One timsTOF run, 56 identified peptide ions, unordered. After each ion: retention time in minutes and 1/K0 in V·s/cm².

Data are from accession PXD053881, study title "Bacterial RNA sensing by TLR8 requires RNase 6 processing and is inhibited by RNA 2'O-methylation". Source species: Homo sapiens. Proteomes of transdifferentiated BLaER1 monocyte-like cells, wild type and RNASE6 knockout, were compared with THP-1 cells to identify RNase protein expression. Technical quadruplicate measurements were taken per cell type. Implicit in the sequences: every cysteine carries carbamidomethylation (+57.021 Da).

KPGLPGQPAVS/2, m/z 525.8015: 23.3 min, 1/K0 0.852
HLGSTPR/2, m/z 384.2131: 3.1 min, 1/K0 0.765
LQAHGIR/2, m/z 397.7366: 6.3 min, 1/K0 0.786
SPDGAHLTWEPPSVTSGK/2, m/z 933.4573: 50.6 min, 1/K0 1.097
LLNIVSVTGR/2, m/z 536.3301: 59.3 min, 1/K0 0.837
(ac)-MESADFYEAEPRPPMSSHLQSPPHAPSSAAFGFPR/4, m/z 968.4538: 75.2 min, 1/K0 0.937
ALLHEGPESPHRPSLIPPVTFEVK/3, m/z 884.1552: 65.2 min, 1/K0 1.031
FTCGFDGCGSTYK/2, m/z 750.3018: 33.7 min, 1/K0 0.999
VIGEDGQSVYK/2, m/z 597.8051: 22.2 min, 1/K0 0.891
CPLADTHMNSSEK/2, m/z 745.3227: 11.6 min, 1/K0 1.000
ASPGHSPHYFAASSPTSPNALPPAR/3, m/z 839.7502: 36.1 min, 1/K0 0.948
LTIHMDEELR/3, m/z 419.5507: 43.1 min, 1/K0 0.743
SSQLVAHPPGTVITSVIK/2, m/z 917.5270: 59.4 min, 1/K0 1.184
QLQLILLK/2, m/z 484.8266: 72.8 min, 1/K0 0.844
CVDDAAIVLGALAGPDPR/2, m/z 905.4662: 82.9 min, 1/K0 1.249
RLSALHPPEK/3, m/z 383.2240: 9.6 min, 1/K0 0.726
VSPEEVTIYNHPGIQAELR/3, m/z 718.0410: 59.8 min, 1/K0 0.860
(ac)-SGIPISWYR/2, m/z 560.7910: 63.9 min, 1/K0 0.882
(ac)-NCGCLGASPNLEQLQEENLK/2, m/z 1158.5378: 70.0 min, 1/K0 1.241
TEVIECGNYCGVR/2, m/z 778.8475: 33.2 min, 1/K0 1.000
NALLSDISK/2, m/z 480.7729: 38.6 min, 1/K0 0.817
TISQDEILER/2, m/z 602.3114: 35.5 min, 1/K0 0.913
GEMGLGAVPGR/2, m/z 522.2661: 34.8 min, 1/K0 0.854
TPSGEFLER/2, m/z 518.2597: 27.4 min, 1/K0 0.839
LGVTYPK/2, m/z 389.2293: 23.4 min, 1/K0 0.738
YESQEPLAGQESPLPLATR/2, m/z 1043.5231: 63.9 min, 1/K0 1.180
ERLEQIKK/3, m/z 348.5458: 5.5 min, 1/K0 0.654
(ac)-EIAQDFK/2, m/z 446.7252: 47.5 min, 1/K0 0.825
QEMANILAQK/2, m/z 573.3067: 37.1 min, 1/K0 0.913
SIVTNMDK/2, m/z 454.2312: 16.6 min, 1/K0 0.787
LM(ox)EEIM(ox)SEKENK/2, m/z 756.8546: 8.5 min, 1/K0 1.006
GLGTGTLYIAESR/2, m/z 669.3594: 52.4 min, 1/K0 0.976
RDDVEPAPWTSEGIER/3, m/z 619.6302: 45.8 min, 1/K0 0.825
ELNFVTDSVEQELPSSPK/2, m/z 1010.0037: 74.0 min, 1/K0 1.164
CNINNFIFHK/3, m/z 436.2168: 48.9 min, 1/K0 0.732
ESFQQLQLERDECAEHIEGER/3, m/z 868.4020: 47.6 min, 1/K0 1.041
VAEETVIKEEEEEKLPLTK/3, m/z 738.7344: 49.6 min, 1/K0 0.962
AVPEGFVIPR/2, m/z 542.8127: 57.1 min, 1/K0 0.880
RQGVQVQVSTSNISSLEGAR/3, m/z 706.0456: 47.9 min, 1/K0 0.882
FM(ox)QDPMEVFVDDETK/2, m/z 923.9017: 74.0 min, 1/K0 1.103
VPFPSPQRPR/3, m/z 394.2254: 24.0 min, 1/K0 0.747
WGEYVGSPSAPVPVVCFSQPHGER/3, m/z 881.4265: 71.5 min, 1/K0 0.941
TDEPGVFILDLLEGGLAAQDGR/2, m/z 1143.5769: 89.4 min, 1/K0 1.263
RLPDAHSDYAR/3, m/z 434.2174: 9.0 min, 1/K0 0.794
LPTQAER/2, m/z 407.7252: 5.0 min, 1/K0 0.739
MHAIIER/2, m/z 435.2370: 11.0 min, 1/K0 0.773
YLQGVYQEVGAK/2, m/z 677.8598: 41.1 min, 1/K0 0.956
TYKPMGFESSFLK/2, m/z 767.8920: 59.0 min, 1/K0 1.026
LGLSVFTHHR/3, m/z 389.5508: 32.3 min, 1/K0 0.703
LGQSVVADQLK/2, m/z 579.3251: 33.5 min, 1/K0 0.901
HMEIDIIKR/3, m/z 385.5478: 28.2 min, 1/K0 0.707
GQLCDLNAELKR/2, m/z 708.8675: 35.8 min, 1/K0 1.024
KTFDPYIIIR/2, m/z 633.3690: 58.4 min, 1/K0 0.978
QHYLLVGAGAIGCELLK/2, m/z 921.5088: 75.0 min, 1/K0 1.146
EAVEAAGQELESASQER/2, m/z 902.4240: 44.7 min, 1/K0 1.073
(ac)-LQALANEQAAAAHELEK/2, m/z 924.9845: 83.2 min, 1/K0 1.225